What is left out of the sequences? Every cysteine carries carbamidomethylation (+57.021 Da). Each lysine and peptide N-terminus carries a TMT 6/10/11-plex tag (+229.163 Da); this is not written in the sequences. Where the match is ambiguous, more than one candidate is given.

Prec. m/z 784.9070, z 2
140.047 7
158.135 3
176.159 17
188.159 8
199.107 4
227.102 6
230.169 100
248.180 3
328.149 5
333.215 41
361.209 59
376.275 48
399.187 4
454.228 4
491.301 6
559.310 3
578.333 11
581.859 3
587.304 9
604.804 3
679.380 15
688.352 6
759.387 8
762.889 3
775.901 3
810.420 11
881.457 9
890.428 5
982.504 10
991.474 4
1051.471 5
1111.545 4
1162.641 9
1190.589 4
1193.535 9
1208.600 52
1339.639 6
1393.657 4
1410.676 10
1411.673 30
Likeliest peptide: MPETAMTSDK - confident
Calculated monoisotopic mass: 1567.7992 Da; Precursor mass error: +0.2 ppm; Protein: Perl (perl, A0A0F6QLW1); Position in protein: 1576-1585; Order not shown by the fragments: none
Peak identities: 376.275 y1, 491.301 y2, 578.333 y3, 679.380 y4, 810.420 y5, 881.457 y6, 982.504 y7, 1111.545 y8, 1208.600 y9, 604.804 y9++, 361.209 b1, 587.304 b3, 688.352 b4, 759.387 b5, 890.428 b6, 991.474 b7, 1193.535 b9, 1190.589 y9-H2O, 333.215 a1, 559.310 a3, 775.901 precursor-H2O++, 199.107 int. PE-CO, 227.102 int. PE, 328.149 int. PET, 399.187 int. PETA, 230.169 cleaved tag

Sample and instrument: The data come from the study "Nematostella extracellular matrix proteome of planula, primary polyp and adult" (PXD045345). Taxon: Nematostella vectensis. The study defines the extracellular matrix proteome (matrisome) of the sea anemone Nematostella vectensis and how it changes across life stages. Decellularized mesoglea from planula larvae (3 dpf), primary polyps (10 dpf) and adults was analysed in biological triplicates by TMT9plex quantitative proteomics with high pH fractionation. Sample conditions: material: decellularized mesoglea (extracellular matrix). Protease for the digest: trypsin. Acquisition instrument: Q Exactive.